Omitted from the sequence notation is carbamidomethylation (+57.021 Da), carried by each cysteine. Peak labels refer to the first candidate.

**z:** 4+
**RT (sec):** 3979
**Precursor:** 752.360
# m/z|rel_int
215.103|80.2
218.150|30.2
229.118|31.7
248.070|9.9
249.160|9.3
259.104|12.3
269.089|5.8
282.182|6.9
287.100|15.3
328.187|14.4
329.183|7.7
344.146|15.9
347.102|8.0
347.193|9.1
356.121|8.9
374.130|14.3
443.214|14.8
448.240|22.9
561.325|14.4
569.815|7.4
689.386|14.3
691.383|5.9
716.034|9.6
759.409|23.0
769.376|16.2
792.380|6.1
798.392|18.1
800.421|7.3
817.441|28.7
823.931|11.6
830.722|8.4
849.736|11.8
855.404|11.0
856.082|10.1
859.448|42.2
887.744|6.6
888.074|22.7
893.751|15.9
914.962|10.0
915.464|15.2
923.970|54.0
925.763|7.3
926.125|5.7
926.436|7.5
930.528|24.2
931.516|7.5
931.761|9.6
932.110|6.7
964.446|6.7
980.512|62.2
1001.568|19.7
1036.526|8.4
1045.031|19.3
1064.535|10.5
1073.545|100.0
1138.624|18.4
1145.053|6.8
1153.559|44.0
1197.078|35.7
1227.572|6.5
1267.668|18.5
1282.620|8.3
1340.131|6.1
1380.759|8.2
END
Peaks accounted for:
215.103,b2
218.150,y2
229.118,internal DL
248.070,internal SC
259.104,internal GNS
287.100,internal DGN
328.187,b3
329.183,y3-H2O
344.146,internal DLD
347.102,internal CGE
347.193,y3
374.130,internal DGNS
443.214,b4
448.240,y4
561.325,y5
569.815,y10++
689.386,y6
716.034,y19+++
759.409,y13++
769.376,y20+++
798.392,y21+++
800.421,y7-NH3
817.441,y7
823.931,y14++
855.404,y23+++
859.448,y15++
893.751,y24+++
914.962,y16-H2O++
915.464,y16-NH3++
923.970,y16++
930.528,y8
931.516,y8 M+1
980.512,y17++
1001.568,y9
1036.526,y18-NH3++
1045.031,y18++
1064.535,y19-H2O++
1073.545,y19++
1138.624,y10
1145.053,y20-NH3++
1153.559,y20++
1197.078,y21++
1267.668,y11
1282.620,y23++
1340.131,y24++
1380.759,y12
Suggested sequence: VDLDGNSCGELEAEHIEHALQQLTEAK
Match probability: 0.99
Formula: C125H200N36O48S | Calculated mass: 3005.4036 Da

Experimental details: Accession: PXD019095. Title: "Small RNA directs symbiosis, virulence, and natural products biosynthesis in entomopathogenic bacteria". The sample was obtained from Photorhabdus laumondii. The sample was digested using trypsin. These spectra were measured on Q Exactive.